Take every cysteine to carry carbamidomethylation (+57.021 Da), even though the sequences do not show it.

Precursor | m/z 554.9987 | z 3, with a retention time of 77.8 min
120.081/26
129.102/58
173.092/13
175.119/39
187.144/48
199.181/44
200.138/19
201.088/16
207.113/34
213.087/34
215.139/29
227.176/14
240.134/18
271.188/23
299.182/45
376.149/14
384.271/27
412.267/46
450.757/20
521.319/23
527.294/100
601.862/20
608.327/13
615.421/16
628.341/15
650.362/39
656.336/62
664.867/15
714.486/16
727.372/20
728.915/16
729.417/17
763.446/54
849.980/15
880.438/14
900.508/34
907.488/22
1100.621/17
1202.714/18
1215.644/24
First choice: LLSFPDYLVVQLKK
Probability: 90%
Mods: none
Monoisotopic mass: 1661.9756 Da
Bonds covered: 4 of 13
Protein match: ubiquitinyl hydrolase 1 (DPMN_125927, A0A9D4GZ72)
Location: 667-680
Protein's organism: Dreissena polymorpha
Residues whose order the peaks leave open: S3-F4, P5-L8, V10-K14
Annotated peaks: {"imm F": 120.081, "y1-H2O": 129.102, "a2": 199.181, "b2": 227.176, "y10++": 601.862, "y5": 615.421, "y6": 714.486, "y10": 1202.714}

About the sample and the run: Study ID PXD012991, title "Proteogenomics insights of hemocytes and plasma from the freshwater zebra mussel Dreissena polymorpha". Sample origin: Dreissena polymorpha. Digest: trypsin. Instrument used: Q Exactive.